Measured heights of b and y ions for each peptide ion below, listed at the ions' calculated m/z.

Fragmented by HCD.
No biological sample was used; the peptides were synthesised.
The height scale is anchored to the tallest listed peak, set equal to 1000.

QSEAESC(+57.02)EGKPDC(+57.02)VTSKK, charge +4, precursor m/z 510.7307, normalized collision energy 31
(624.816 1000) <y11²⁺>
(560.295 934) <y10²⁺>
(463.287 750) <y4>
(748.348 739) <y13²⁺>
(499.234 693) <y13³⁺>
(704.832 617) <y12²⁺>
(467.737 418) <y8²⁺>
(470.223 388) <y12³⁺>
(934.466 351) <y8>
(565.927 203) <y15³⁺>
(545.220 193) <b5>
(147.113 190) <y1>
(362.240 179) <y3>
(361.697 149) <y6²⁺>
(562.356 143) <y5>
(812.869 134) <y14²⁺>
(416.178 127) <b4>
(848.387 120) <y15²⁺>
(542.248 116) <y14³⁺>
(216.098 114) <b2>
(632.252 101) <b6>
(275.208 77) <y2>
(531.784 75) <y9²⁺>
(722.387 73) <y6>
(232.147 60) <y4²⁺>
(345.140 57) <b3>
(631.937 55) <b17³⁺>
(659.764 37) <b12²⁺>
(1119.583 35) <y10>
(281.682 32) <y5²⁺>

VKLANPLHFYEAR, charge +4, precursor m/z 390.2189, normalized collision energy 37
(685.330 1000) <y5>
(246.156 683) <y2>
(538.262 586) <y4>
(822.389 495) <y6>
(411.698 417) <y6²⁺>
(175.119 294) <y1>
(375.199 288) <y3>
(935.473 129) <y7>
(412.292 108) <b4>
(228.171 100) <b2>
(516.767 67) <y8²⁺>
(341.255 57) <b3>
(1032.526 56) <y8>
(468.240 37) <y7²⁺>
(526.335 13) <b5>

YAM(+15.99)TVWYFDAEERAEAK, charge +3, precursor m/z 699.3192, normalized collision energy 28
(757.849 1000) <y12²⁺>
(857.907 480) <y14²⁺>
(931.425 382) <y15²⁺>
(807.383 335) <y13²⁺>
(664.810 271) <y11²⁺>
(235.108 241) <b2>
(1165.548 221) <y10>
(147.113 216) <y1>
(1018.480 181) <y9>
(382.143 159) <b3>
(1328.612 157) <y11>
(583.278 155) <y10²⁺>
(218.150 136) <y2>
(903.453 131) <y8>
(966.943 122) <y16²⁺>
(1514.691 81) <y12>
(832.416 73) <y7>
(703.373 61) <y6>
(483.191 50) <b4>

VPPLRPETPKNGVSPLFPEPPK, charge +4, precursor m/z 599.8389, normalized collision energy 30
(341.218 1000) <y3>
(734.076 824) <y20³⁺>
(567.314 676) <y5>
(197.128 371) <b2>
(714.382 344) <y6>
(924.519 230) <y8>
(766.427 215) <y21³⁺>
(1011.551 210) <y9>
(284.160 206) <y5²⁺>
(462.763 154) <y8²⁺>
(244.166 152) <y2>
(147.113 151) <y1>
(643.864 148) <b12²⁺>
(841.983 124) <b16²⁺>
(506.279 89) <y9²⁺>
(736.915 74) <b14²⁺>
(827.466 73) <y7>
(491.612 70) <b14³⁺>
(357.695 70) <y6²⁺>
(584.324 55) <y11²⁺>
(470.261 51) <y4>
(915.517 44) <b17²⁺>
(1167.641 33) <y11>
(890.509 30) <b8>
(1281.684 28) <y12>
(171.113 27) <y3²⁺>
(429.579 24) <b12³⁺>
(523.963 21) <b15³⁺>
(282.187 21) <b5²⁺>

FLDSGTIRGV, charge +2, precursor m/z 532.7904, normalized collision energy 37
(804.421 1000) <y8>
(689.394 699) <y7>
(602.362 210) <y6>
(261.160 178) <b2>
(917.505 139) <y9>
(444.293 74) <y4>
(331.209 72) <y3>
(545.341 67) <y5>
(376.187 65) <b3>
(118.086 10) <y1>
(175.108 7) <y2>
(463.219 4) <b4>